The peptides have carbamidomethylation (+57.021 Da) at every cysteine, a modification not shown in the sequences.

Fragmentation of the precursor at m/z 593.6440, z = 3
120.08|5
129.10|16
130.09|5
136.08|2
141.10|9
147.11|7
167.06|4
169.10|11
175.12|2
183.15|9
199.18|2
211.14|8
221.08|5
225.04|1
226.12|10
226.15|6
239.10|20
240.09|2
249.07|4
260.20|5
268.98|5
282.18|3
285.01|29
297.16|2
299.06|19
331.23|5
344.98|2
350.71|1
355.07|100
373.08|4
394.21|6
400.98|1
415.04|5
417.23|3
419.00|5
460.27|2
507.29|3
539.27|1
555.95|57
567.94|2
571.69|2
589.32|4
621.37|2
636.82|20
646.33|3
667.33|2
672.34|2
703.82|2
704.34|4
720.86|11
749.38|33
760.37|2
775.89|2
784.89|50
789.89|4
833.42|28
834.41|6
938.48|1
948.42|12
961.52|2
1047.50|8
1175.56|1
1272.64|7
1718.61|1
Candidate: LPAGPAPKVDEDEEALK
Estimated probability: 99%
Modifications: none
Chemical formula: C78H127N19O28
Calculated monoisotopic mass: 1777.9098 Da
Error: +0.2 ppm
Backbone bonds with an ion: 15 of 16
Measured neutral mass: 1777.910 Da
Assigned peaks: y1-H2O+ at 129.10 | y1-NH3+ at 130.09 | y1+ at 147.11 | a2+ at 183.15 | b2+ at 211.14 | internal-PAG at 226.12 | y2+ at 260.20 | b3+ at 282.18 | internal-AGPA at 297.16 | y3+ at 331.23 | internal-PAGPA at 394.21 | y4+ at 460.27 | b6+ at 507.29 | y16+++ at 555.95 | y5+ at 589.32 | y11++ at 636.82 | y12++ at 672.34 | y6+ at 704.34 | y13++ at 720.86 | y14++ at 749.38 | b15++ at 760.37 | y15-H2O++ at 775.89 | y15++ at 784.89 | y16++ at 833.42 | y8+ at 948.42 | y9+ at 1047.50 | y10+ at 1175.56 | y11+ at 1272.64

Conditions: Organism of origin: Homo sapiens. Peptide fragmentation: HCD.